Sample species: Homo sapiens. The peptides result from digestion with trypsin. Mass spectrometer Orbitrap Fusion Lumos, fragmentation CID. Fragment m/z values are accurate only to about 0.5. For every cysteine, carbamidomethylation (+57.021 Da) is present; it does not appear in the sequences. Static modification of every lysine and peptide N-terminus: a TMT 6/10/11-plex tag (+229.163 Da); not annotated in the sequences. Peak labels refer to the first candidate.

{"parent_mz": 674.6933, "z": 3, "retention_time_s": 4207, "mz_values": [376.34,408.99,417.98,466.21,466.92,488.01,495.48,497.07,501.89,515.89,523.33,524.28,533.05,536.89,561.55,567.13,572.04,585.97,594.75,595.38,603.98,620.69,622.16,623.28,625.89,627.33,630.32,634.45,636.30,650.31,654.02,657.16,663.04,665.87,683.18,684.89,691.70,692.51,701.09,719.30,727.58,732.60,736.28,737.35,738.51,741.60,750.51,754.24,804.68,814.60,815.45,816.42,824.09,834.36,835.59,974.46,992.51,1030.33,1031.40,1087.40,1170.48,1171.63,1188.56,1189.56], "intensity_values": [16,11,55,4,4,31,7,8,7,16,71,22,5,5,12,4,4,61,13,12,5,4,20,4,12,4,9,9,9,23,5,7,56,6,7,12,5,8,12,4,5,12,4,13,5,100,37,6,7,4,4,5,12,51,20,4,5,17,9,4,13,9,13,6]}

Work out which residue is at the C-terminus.
Lysine (K)

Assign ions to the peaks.
| m/z | ion |
|---|---|
| 376.34 | y1 +K |
| 523.33 | y2 +F |
| 636.30 | y3 +I |
| 737.35 | y4 +T |
| 834.36 | y5 +P |
| 992.51 | y7 +GT |
| 622.16 | b3 +S(ph)PQ |
| 1030.33 | b7 |
| 515.89 | b7++ |
| 1087.40 | b8 +G |
| 750.51 | b12++ |
| 824.09 | b13++ +F |
| 736.28 | b5-H3PO4 |
| 466.92 | b7-H3PO4++ |
| 634.45 | b10-H2O++ |
| 684.89 | b11-H2O++ |
| 741.60 | b12-H2O++ |
| 417.98 | y5++ or b5++ |
| 585.97 | b9-H2O++ or y9-H2O++ |
| 594.75 | y9++ or b9++ |
| 1170.48 | b9-H2O or y9-H2O |
| 1188.56 | y9 or b9 |
| 623.28 | b3 isotope |
| 738.51 | y4 isotope |
| 1031.40 | b7 isotope |

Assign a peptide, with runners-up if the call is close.
#1 S(ph)PQPDPVGTPTIFK (confidence 0.98)

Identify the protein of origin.
Proliferation marker protein Ki-67 (MKI67, P46013), residues 2223 to 2236.

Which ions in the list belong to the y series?
y1, y2, y3, y4, y5 and y7.

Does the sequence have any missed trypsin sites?
No.